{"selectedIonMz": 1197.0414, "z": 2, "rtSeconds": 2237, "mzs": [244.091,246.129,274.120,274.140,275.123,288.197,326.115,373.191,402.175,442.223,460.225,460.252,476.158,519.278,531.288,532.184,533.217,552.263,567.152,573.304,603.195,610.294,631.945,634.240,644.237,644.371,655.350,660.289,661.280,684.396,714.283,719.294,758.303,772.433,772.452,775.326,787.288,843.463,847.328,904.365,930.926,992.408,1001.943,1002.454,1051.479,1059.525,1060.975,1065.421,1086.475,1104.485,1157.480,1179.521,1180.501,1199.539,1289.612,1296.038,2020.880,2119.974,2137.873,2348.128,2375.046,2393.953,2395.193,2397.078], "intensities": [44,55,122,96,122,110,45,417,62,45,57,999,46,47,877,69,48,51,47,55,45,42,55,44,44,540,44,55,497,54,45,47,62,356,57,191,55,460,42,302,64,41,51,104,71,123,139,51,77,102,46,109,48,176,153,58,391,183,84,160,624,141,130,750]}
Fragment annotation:
| m/z | ion |
|---|---|
| 460.252 | y4 |
| 531.288 | y5 +A |
| 644.371 | y6 +L |
| 772.433 | y7 +Q |
| 843.463 | y8 +A |
| 1059.525 | y10 +SE |
| 1289.612 | y12 +DD |
| 930.926 | y17^2 |
| 2020.880 | y18 +C[Carbamidomethyl] |
| 2119.974 | y19 +V |
| 274.120 | b2 +C[Carbamidomethyl]L |
| 373.191 | b3 +V |
| 533.217 | b4 +C[Carbamidomethyl] |
| 661.280 | b5 +Q |
| 775.326 | b6 +N |
| 904.365 | b7 +E |
| 1104.485 | b9 +SI |
| 1001.943 | y18-H2O^2 |
| 1002.454 | y18-NH3^2 |
| 1051.479 | y19-H2O^2 |
| 758.303 | b6-NH3 |
| 1086.475 | b9-H2O |
| 246.129 | a2 |
| 244.091 | NE internal |
| 532.184 | C[Carbamidomethyl]QNE internal |
First choice: C[Carbamidomethyl]LVC[Carbamidomethyl]QNESIDDSEAQLAGDLR
Match probability: 0.99
Theoretical neutral mass: 2392.0635 Da
Matched intensity: 62%
Backbone bonds with an ion: 13 of 20
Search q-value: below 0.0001
Protein match: Cytochrome c-type biogenesis protein (CCNA_02847, A0A0H3CAV2)
Protein's organism: Caulobacter vibrioides
Precursor neutral mass: 2392.068 Da
Residues whose order the peaks leave open: C1-L2, S8-I9, S12-E13, G18-R21

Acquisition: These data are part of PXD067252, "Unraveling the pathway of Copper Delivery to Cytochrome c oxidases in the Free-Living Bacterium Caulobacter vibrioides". organism=Caulobacter vibrioides NA1000. Proteolysis was carried out with trypsin. The instrument used was timsTOF Pro.